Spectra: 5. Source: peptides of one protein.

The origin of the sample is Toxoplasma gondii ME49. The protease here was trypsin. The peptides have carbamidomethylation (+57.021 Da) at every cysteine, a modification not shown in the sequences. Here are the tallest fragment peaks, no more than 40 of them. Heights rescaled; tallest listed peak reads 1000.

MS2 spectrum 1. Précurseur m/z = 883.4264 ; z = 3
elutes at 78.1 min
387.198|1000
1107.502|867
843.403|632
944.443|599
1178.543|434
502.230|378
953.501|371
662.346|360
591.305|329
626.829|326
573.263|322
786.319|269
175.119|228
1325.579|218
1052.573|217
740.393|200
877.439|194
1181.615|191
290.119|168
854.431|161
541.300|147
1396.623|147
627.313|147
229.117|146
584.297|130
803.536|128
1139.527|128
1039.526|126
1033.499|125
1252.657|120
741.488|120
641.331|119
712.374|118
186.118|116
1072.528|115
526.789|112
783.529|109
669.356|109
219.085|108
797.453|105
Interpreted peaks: 175.12 -> y1, 387.20 -> y3, 502.23 -> y4, 573.26 -> y5, 843.40 -> y8, 944.44 -> y9, 1107.50 -> y10, 1178.54 -> y11, 1325.58 -> y12, 1396.62 -> y13, 541.30 -> b6, 669.36 -> b8, 740.39 -> b9, 854.43 -> b11, 953.50 -> b12, 1052.57 -> b13, 1181.62 -> b14, 1252.66 -> b15, 229.12 -> int. ID, 290.12 -> int. AAM[Oxidation]
Potential peptides:
  LGIDAAGAAGGVVEAAM[Oxidation]AYTGNVADPDR | 99%

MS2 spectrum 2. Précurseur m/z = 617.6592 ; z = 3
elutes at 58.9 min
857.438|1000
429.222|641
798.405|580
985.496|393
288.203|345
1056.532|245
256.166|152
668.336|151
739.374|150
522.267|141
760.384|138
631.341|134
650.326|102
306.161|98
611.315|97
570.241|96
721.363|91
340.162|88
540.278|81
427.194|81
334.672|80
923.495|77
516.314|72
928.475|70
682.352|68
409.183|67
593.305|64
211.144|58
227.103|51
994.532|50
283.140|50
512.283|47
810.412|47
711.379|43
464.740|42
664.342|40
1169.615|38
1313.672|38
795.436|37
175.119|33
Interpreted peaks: 175.12 -> y1, 288.20 -> y2, 516.31 -> y4, 631.34 -> y5, 760.38 -> y6, 857.44 -> y7, 429.22 -> y7^2+, 928.48 -> y8, 464.74 -> y8^2+, 985.50 -> y9, 1056.53 -> y10, 1169.62 -> y11, 1313.67 -> y13, 721.36 -> y15^2+, 798.41 -> y17^2+, 256.17 -> b3, 682.35 -> b9, 795.44 -> b10, 923.50 -> b12, 994.53 -> b13, 664.34 -> b9-H2O, 211.14 -> int. IP, 227.10 -> int. PE, 283.14 -> int. PGGA, 340.16 -> int. PGGAG, 427.19 -> int. PGGAGS, 570.24 -> int. PEDLD
Potential peptides:
  AAIPGGAGSIAGAPEDLDLR | 99%

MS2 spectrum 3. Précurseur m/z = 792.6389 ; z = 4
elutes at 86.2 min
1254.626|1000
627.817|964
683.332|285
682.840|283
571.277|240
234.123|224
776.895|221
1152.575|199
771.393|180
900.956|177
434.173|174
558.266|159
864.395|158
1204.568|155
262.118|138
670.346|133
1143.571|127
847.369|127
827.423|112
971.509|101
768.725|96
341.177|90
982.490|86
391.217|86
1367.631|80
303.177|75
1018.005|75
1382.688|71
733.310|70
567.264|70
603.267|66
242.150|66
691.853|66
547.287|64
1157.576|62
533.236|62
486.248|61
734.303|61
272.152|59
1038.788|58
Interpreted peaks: 303.18 -> y3, 571.28 -> y5, 670.35 -> y6, 771.39 -> y7, 971.51 -> y9, 1157.58 -> y11, 1254.63 -> y12, 627.82 -> y12^2+, 1382.69 -> y13, 691.85 -> y13^2+, 776.90 -> y15^2+, 827.42 -> y16^2+, 900.96 -> y17^2+, 982.49 -> y18^2+, 1018.01 -> y19^2+, 1152.58 -> y22^2+, 768.73 -> y22^3+, 262.12 -> b2, 533.24 -> b5, 864.40 -> b8, 1204.57 -> b12, 1367.63 -> b13, 682.84 -> y13-H2O^2+, 683.33 -> y13-NH3^2+, 1143.57 -> y22-H2O^2+, 847.37 -> b8-NH3, 234.12 -> a2, 242.15 -> int. LQ
Potential peptides:
  NFGDVSMLPTAAYFTGLQPGESITVHMAGR | 99%

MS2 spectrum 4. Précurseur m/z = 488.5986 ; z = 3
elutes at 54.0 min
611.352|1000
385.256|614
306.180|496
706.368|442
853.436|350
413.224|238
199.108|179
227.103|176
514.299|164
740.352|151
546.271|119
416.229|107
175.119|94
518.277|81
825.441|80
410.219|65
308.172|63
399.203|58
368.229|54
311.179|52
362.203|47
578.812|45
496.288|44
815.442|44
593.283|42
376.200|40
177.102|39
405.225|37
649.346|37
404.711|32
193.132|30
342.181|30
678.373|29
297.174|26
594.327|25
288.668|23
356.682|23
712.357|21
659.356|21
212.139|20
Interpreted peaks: 175.12 -> y1, 385.26 -> y3, 193.13 -> y3^2+, 514.30 -> y4, 611.35 -> y5, 306.18 -> y5^2+, 815.44 -> y7, 578.81 -> y10^2+, 308.17 -> b3, 405.23 -> b4, 649.35 -> b6, 706.37 -> b7, 853.44 -> b8, 368.23 -> y3-NH3, 496.29 -> y4-H2O, 594.33 -> y5-NH3, 297.17 -> y5-H2O^2+, 678.37 -> a7, 825.44 -> a8, 199.11 -> int. PE-CO, 227.10 -> int. PE, 342.18 -> int. PPF, 399.20 -> int. PPFG, 546.27 -> int. PPFGF
Potential peptides:
  IGHPPFGFPEPLR | 99%

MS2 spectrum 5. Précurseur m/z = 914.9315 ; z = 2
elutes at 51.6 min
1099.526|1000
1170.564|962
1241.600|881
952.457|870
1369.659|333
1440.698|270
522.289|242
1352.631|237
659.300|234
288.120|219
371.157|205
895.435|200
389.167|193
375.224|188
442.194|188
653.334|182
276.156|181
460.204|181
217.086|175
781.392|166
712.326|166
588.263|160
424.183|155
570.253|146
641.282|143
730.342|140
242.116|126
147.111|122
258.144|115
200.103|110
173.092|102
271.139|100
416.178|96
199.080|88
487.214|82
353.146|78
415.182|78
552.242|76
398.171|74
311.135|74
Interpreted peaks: 147.11 -> y1, 276.16 -> y2, 375.22 -> y3, 522.29 -> y4, 653.33 -> y5, 781.39 -> y7, 895.44 -> y8, 952.46 -> y9, 1099.53 -> y10, 1170.56 -> y11, 1241.60 -> y12, 1369.66 -> y13, 1440.70 -> y14, 173.09 -> b2, 389.17 -> b4, 460.20 -> b5, 588.26 -> b6, 659.30 -> b7, 730.34 -> b8, 258.14 -> y2-H2O, 1352.63 -> y13-NH3, 242.12 -> b3-H2O, 371.16 -> b4-H2O, 442.19 -> b5-H2O, 570.25 -> b6-H2O, 712.33 -> b8-H2O, 200.10 -> int. AQ, 271.14 -> int. AQA, 288.12 -> int. SEA, 416.18 -> int. SEAQ
Potential peptides:
  ATSEAQAAFGNGAMFVEK | 99%

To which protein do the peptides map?
pyruvate carboxylase (TGME49_284190, S8F846).

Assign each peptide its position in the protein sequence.
ATSEAQAAFGNGAMFVEK (393-410), AAIPGGAGSIAGAPEDLDLR (723-742), LGIDAAGAAGGVVEAAMAYTGNVADPDR (902-929), IGHPPFGFPEPLR (1166-1178), NFGDVSMLPTAAYFTGLQPGESITVHMAGR (1240-1269).

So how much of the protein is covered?
Out of 1391 residues, 109; that is 8%.